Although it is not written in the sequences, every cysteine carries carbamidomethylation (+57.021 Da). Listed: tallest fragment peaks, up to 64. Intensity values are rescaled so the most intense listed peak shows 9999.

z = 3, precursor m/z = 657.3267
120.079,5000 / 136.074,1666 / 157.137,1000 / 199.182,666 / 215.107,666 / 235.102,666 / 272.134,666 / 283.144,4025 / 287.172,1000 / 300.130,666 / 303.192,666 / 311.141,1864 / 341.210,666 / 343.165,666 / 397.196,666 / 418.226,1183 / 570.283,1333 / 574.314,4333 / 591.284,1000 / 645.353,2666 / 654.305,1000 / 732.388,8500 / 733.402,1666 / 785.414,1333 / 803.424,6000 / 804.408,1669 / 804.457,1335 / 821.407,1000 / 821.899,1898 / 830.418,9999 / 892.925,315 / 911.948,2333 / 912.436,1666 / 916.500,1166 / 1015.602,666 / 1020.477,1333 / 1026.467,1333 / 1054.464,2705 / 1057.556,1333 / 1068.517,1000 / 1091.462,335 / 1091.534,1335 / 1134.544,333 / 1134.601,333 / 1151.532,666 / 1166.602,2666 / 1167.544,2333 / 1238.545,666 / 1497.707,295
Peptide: FYNELHSYLASAGVDGVK (0.99)
Formula: C90H132N22O28; Monoisotopic mass: 1968.9581 Da; Matched intensity: 73%; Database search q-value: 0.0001; Stretches of unproven order: N3-H6, S7-Y8, G13-V14, D15-V17
Peak annotations: [(120.08, "Imm-F"), (136.07, "Imm-Y"), (283.14, "a2"), (311.14, "b2"), (418.23, "y4"), (574.31, "y6"), (645.35, "y7"), (654.31, "b11-H2O^2"), (732.39, "y8"), (785.41, "y9-H2O"), (803.42, "y9"), (821.41, "y16-H2O^2"), (821.90, "y16-NH3^2"), (830.42, "y16^2"), (911.95, "y17^2"), (912.44, "b17^2"), (916.50, "y10"), (1026.47, "a8"), (1054.46, "b8"), (1166.60, "y12"), (1167.54, "b9")]

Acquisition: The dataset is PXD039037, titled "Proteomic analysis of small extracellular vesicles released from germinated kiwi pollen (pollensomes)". This one is from Actinidia chinensis. The enzyme used for digestion was trypsin. The peptides were measured on TripleTOF 6600.